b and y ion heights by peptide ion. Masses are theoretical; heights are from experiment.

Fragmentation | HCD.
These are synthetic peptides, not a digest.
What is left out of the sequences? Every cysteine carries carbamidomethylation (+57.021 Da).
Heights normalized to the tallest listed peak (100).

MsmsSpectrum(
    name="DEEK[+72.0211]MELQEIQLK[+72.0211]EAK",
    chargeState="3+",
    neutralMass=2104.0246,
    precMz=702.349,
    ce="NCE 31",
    peak_list={147.113: (62, "y1"), 218.150: (32, "y2"), 245.077: (24, "b2"), 330.700: (7, "y5 2+"), 347.193: (29, "y3"), 374.119: (21, "b3"), 451.271: (8, "y7 2+"), 474.205: (3, "b7 2+"), 547.309: (82, "y4"), 574.235: (59, "b4"), 660.393: (89, "y5"), 705.276: (53, "b5"), 788.451: (100, "y6"), 834.319: (60, "b6"), 901.535: (47, "y7"), 947.403: (2, "b7"), 1030.578: (31, "y8"), 1158.636: (18, "y9"), 1204.504: (18, "b9"), 1271.721: (6, "y10"), 1400.763: (2, "y11"), 1558.730: (2, "b12")}
)

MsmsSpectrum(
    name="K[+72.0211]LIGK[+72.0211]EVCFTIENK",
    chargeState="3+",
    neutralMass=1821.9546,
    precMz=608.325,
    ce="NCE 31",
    peak_list={147.113: (100, "y1"), 252.145: (3, "y4 2+"), 261.156: (32, "y2"), 302.669: (3, "y5 2+"), 314.207: (24, "b2"), 342.718: (19, "b5 2+"), 376.203: (5, "y6 2+"), 390.198: (27, "y3"), 407.239: (19, "b6 2+"), 427.292: (6, "b3"), 456.774: (11, "b7 2+"), 484.313: (4, "b4"), 503.282: (7, "y4"), 505.752: (12, "y8 2+"), 536.789: (8, "b8 2+"), 604.330: (38, "y5"), 684.429: (31, "b5"), 751.398: (29, "y6"), 813.472: (26, "b6"), 838.932: (2, "b13 2+"), 1396.678: (2, "y11")}
)

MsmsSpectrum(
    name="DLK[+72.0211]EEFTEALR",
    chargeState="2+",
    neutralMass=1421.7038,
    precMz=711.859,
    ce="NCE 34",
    peak_list={175.119: (20, "y1"), 229.118: (8, "b2"), 288.203: (5, "y2"), 359.240: (10, "y3"), 429.234: (30, "b3"), 488.283: (8, "y4"), 558.277: (2, "b4"), 589.330: (17, "y5"), 597.804: (6, "y9 2+"), 654.346: (1, "y10 2+"), 687.320: (1, "b5"), 736.399: (33, "y6"), 865.441: (57, "y7"), 994.484: (100, "y8"), 1194.600: (27, "y9")}
)

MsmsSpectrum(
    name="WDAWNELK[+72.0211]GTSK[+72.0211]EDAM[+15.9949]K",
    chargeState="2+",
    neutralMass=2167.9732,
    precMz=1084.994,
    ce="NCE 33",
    peak_list={147.113: (29, "y1"), 294.148: (20, "y2"), 302.114: (64, "b2"), 365.185: (30, "y3"), 373.151: (82, "b3"), 480.212: (33, "y4"), 609.255: (24, "y5"), 896.403: (15, "y7"), 934.441: (15, "y15 2+"), 1054.472: (100, "y9"), 1254.588: (30, "y10"), 1367.672: (17, "y11")}
)

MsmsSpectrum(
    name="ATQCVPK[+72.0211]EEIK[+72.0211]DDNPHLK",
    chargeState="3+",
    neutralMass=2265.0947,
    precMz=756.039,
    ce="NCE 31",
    peak_list={147.113: (18, "y1"), 173.092: (19, "b2"), 247.658: (3, "y4 2+"), 260.197: (14, "y2"), 301.151: (29, "b3"), 397.256: (18, "y3"), 494.309: (33, "y4"), 519.764: (11, "y8 2+"), 560.250: (2, "b5"), 576.306: (9, "y9 2+"), 608.352: (16, "y5"), 657.302: (3, "b6"), 705.349: (1, "y11 2+"), 723.378: (14, "y6"), 805.407: (8, "y12 2+"), 838.405: (43, "y7"), 853.933: (100, "y13 2+"), 903.468: (10, "y14 2+"), 1003.960: (1, "b16 2+"), 1038.521: (55, "y8"), 1098.036: (1, "y17 2+"), 1151.605: (19, "y9"), 1280.648: (9, "y10"), 1409.691: (25, "y11"), 1706.859: (8, "y13")}
)

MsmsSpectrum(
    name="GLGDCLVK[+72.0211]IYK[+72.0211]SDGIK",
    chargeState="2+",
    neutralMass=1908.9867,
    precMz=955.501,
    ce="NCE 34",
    peak_list={147.113: (19, "y1"), 171.113: (19, "b2"), 228.134: (8, "b3"), 260.197: (5, "y2"), 317.218: (34, "y3"), 343.161: (13, "b4"), 432.245: (21, "y4"), 503.192: (14, "b5"), 514.776: (1, "b9 2+"), 519.277: (58, "y5"), 598.332: (1, "y9 2+"), 616.276: (2, "b6"), 719.393: (45, "y6"), 841.937: (1, "y13 2+"), 882.457: (91, "y7"), 915.460: (3, "b8"), 995.541: (67, "y8"), 1191.608: (3, "b10"), 1195.657: (100, "y9"), 1294.725: (51, "y10"), 1407.809: (17, "y11")}
)

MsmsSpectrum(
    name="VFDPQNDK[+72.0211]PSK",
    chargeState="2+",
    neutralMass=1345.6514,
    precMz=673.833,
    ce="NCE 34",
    peak_list={147.113: (10, "y1"), 234.145: (9, "y2"), 247.144: (21, "b2"), 331.198: (44, "y3"), 362.171: (19, "b3"), 444.725: (2, "y7 2+"), 493.251: (67, "y8 2+"), 531.314: (28, "y4"), 550.765: (2, "y9 2+"), 646.341: (10, "y5"), 760.384: (33, "y6"), 888.442: (16, "y7"), 985.495: (100, "y8"), 1100.522: (32, "y9"), 1247.590: (5, "y10")}
)

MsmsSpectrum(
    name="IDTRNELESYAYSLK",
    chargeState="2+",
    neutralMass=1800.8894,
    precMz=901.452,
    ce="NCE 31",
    peak_list={147.113: (100, "y1"), 229.118: (23, "b2"), 260.197: (55, "y2"), 330.166: (15, "b3"), 347.229: (65, "y3"), 486.243: (16, "b8 2+"), 510.292: (25, "y4"), 529.759: (4, "b9 2+"), 581.329: (17, "y5"), 600.310: (5, "b5"), 611.291: (4, "b10 2+"), 646.810: (7, "b11 2+"), 729.353: (15, "b6"), 736.873: (5, "y12 2+"), 744.393: (14, "y6"), 787.396: (54, "y13 2+"), 831.425: (27, "y7"), 842.437: (11, "b7"), 960.467: (6, "y8"), 971.479: (10, "b8"), 1058.511: (14, "b9"), 1073.551: (2, "y9"), 1202.594: (2, "y10"), 1221.575: (7, "b10"), 1292.612: (18, "b11"), 1455.675: (6, "b12"), 1542.707: (1, "b13")}
)

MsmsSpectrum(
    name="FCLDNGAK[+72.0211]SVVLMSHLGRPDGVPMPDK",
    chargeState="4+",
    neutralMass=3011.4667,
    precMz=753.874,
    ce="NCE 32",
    peak_list={147.113: (55, "y1"), 262.140: (13, "y2"), 359.193: (93, "y3"), 372.191: (5, "y7 2+"), 390.197: (1, "y11 3+"), 478.231: (3, "y9 2+"), 489.721: (2, "b8 2+"), 583.964: (9, "y16 3+"), 584.793: (11, "y11 2+"), 587.286: (74, "y5"), 616.987: (8, "y17 3+"), 641.335: (25, "y12 2+"), 650.010: (2, "y18 3+"), 688.848: (1, "b12 2+"), 709.864: (19, "y13 2+"), 743.376: (33, "y7"), 745.726: (4, "y20 3+"), 753.380: (49, "y14 2+"), 769.405: (9, "y21 3+"), 788.412: (22, "y22 3+"), 818.900: (36, "y15 2+"), 875.442: (44, "y16 2+"), 885.434: (12, "b24 3+"), 902.463: (2, "y25 3+"), 922.955: (6, "b16 2+"), 924.977: (75, "y17 2+"), 955.455: (24, "y9"), 974.511: (71, "y18 2+"), 1018.027: (100, "y19 2+"), 1118.085: (31, "y20 2+"), 1153.603: (2, "y21 2+"), 1168.578: (11, "y11"), 1182.114: (4, "y22 2+"), 1327.648: (3, "b24 2+"), 1418.721: (2, "y13"), 1505.753: (5, "y14"), 1636.793: (1, "y15")}
)

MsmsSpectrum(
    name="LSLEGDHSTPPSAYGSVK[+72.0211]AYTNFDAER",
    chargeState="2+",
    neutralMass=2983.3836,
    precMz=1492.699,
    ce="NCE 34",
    peak_list={175.119: (36, "y1"), 375.199: (100, "y3"), 490.226: (19, "y4"), 637.294: (11, "y5"), 751.337: (12, "y6"), 752.357: (73, "b7"), 839.389: (65, "b8"), 852.385: (26, "y7"), 940.437: (67, "b9"), 1015.448: (34, "y8"), 1022.984: (49, "y18 2+"), 1086.485: (32, "y9"), 1286.601: (41, "y10"), 1385.670: (13, "y11"), 1472.702: (12, "y12"), 1529.723: (30, "y13"), 1692.786: (25, "y14"), 1763.823: (16, "y15"), 1947.908: (24, "y17")}
)

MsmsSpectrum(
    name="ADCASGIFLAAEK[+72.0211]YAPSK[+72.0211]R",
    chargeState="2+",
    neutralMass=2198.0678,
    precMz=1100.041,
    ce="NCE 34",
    peak_list={175.119: (75, "y1"), 187.071: (12, "b2"), 559.320: (76, "y4"), 630.357: (52, "y5"), 793.420: (29, "y6"), 993.536: (34, "y7"), 1122.579: (30, "y8"), 1193.616: (70, "y9"), 1264.653: (79, "y10"), 1377.737: (58, "y11"), 1524.806: (100, "y12"), 1694.911: (25, "y14")}
)